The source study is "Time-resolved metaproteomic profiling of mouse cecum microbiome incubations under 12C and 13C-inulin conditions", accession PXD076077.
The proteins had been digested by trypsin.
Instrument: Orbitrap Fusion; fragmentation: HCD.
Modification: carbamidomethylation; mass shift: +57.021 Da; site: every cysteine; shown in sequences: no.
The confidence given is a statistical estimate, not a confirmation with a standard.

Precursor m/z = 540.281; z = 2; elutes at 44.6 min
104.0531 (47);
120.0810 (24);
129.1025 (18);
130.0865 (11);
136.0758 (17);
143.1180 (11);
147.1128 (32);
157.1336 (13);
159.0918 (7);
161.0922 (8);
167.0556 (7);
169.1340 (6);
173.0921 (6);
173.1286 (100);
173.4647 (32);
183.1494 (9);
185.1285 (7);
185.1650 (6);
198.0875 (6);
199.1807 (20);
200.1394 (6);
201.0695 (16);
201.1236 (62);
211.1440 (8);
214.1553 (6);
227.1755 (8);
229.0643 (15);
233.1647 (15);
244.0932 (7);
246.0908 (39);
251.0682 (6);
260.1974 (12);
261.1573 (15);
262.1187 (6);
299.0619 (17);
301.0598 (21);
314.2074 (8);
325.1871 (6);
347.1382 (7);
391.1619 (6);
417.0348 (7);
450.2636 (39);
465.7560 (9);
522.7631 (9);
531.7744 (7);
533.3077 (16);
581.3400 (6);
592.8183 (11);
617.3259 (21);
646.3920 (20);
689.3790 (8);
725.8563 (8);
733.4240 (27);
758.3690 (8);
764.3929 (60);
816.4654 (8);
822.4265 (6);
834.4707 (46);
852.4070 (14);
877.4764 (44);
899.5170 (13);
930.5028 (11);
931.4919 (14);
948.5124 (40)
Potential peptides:
- MNTSLSWIK (confidence 99%)
Share of listed intensity explained: 34% | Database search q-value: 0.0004 | Residues the ladder does not order: S6-W7
Ions assigned:
147.11 y1
260.20 y2
533.31 y4
646.39 y5
733.42 y6
834.47 y7
948.51 y8
246.09 b2
347.14 b3
129.10 y1-H2O
130.09 y1-NH3
816.47 y7-H2O
930.50 y8-H2O
931.49 y8-NH3
465.76 y8-H2O++
229.06 b2-NH3
104.05 imm(M)
159.09 imm(W)